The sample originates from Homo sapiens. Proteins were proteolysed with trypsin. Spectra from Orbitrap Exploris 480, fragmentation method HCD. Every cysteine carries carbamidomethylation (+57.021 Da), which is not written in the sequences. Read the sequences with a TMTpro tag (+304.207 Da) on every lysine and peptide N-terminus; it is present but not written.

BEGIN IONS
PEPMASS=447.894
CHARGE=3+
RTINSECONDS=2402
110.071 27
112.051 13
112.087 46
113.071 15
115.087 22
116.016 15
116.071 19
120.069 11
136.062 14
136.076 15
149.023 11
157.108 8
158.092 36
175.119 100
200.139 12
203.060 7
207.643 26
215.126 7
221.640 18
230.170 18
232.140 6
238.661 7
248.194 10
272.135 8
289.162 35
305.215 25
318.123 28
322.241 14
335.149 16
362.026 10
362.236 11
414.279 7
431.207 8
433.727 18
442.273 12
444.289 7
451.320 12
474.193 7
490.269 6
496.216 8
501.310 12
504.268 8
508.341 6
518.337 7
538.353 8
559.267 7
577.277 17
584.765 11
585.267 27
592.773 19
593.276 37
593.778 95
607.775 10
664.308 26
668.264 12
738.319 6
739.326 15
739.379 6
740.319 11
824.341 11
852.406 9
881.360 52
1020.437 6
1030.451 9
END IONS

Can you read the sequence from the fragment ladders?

The 3+ precursor at m/z 447.894 corresponds to a neutral mass of 1340.660 Da.

y series from the C-terminal end, starting value H2O + H+ (19.018):
y1 175.119: +156.101 = R
y2 335.149: +160.030 = C(+57.02)
y4 577.277: +242.128 = a gap that could be E + L/I
y5 664.308: +87.031 = S
y6 824.341: +160.033 = C(+57.02)
y7 881.360: +57.019 = G
Delta mass, final y ion to intact peptide (MH+): 460.31 = R with the terminal +304.21

What the steps support is RGCS[242.128 Da]CR; they leave the rest open.

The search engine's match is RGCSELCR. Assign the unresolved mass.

The gap of 242.128 is EL, calculated 242.127.
The whole peptide comes to 1340.661 Da, against 1340.660 measured.

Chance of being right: 99%
Ions assigned: imm(R-NH3) at 112.09, y1-H2O+ at 157.11, y1-NH3+ at 158.09, y1+ at 175.12, cleaved tag at 305.22, y2-NH3+ at 318.12, y2+ at 335.15, y3-NH3+ at 431.21, b2-NH3+ at 501.31, b6++ at 504.27, b2+ at 518.34, y4-H2O+ at 559.27, y4+ at 577.28, y5+ at 664.31, y6+ at 824.34, y7+ at 881.36